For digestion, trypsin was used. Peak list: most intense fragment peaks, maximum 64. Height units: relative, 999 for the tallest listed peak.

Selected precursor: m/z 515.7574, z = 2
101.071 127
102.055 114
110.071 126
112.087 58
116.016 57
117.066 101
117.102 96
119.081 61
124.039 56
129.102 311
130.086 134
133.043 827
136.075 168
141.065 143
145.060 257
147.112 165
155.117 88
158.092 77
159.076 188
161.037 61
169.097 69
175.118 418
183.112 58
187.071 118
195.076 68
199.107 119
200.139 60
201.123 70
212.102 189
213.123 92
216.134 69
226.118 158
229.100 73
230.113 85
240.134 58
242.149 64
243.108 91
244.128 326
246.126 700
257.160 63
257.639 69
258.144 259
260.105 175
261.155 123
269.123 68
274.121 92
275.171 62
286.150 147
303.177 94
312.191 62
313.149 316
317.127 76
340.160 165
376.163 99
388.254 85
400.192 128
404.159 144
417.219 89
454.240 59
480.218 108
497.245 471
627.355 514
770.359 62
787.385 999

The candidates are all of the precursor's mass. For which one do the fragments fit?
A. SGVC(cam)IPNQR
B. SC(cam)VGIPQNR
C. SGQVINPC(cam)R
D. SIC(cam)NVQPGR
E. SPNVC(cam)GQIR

A fits best.

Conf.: 99%
Ions assigned: y6 = 787.385 | C(cam) immonium = 133.043 | y5 = 627.355 | y4-NH3 = 497.245 | y1 = 175.118 | b3 = 244.128 | b2 = 145.060 | internal PNQ = 340.160 | b3-H2O = 226.118 | y2-NH3 = 286.150 | b4 = 404.159 | y3-NH3 = 400.192 | Q immonium = 101.071 | a2 = 117.066 | a4 = 376.163 | y2 = 303.177 | y3 = 417.219 | y1-NH3 = 158.092 | internal GVC(cam) = 317.127 | y4^2 = 257.639 | a3 = 216.134 | y6-NH3 = 770.359 | R-NH3 immonium = 112.087